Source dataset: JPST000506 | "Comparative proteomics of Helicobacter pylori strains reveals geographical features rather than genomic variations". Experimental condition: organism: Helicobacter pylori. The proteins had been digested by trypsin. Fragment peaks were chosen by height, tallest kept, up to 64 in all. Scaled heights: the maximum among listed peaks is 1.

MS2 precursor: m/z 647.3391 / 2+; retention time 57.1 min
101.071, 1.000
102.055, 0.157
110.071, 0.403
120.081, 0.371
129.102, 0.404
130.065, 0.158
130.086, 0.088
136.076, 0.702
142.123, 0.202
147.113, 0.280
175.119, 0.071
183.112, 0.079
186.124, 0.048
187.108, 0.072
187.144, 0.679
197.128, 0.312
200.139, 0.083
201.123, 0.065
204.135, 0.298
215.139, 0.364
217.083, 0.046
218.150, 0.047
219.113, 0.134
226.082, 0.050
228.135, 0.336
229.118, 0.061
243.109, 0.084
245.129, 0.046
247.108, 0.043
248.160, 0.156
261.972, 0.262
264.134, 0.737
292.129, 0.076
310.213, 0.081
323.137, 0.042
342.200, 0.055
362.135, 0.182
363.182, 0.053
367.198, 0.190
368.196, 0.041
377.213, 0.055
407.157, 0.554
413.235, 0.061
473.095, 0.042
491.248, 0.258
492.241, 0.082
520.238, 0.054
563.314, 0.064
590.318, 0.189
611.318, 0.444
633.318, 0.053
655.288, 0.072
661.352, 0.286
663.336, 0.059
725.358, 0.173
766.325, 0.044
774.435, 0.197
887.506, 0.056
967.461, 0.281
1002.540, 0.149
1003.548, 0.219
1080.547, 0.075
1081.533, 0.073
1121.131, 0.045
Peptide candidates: {"(cam)-AYDILAVGSEAK": 0.70, "none of these": 0.30}
Peak assignments:
| m/z | ion |
|---|---|
| 101.071 | a1+ |
| 102.055 | immonium E |
| 129.102 | y1-H2O+ |
| 130.086 | y1-NH3+ |
| 136.076 | immonium Y |
| 147.113 | y1+ |
| 200.139 | y2-H2O+ |
| 201.123 | y2-NH3+ |
| 218.150 | y2+ |
| 228.135 | internal AVG |
| 264.134 | a2+ |
| 292.129 | b2+ |
| 342.200 | internal DIL |
| 407.157 | b3+ |
| 491.248 | y5+ |
| 520.238 | b4+ |
| 590.318 | y6+ |
| 633.318 | b5+ |
| 661.352 | y7+ |
| 774.435 | y8+ |
| 887.506 | y9+ |
| 1002.540 | y10+ |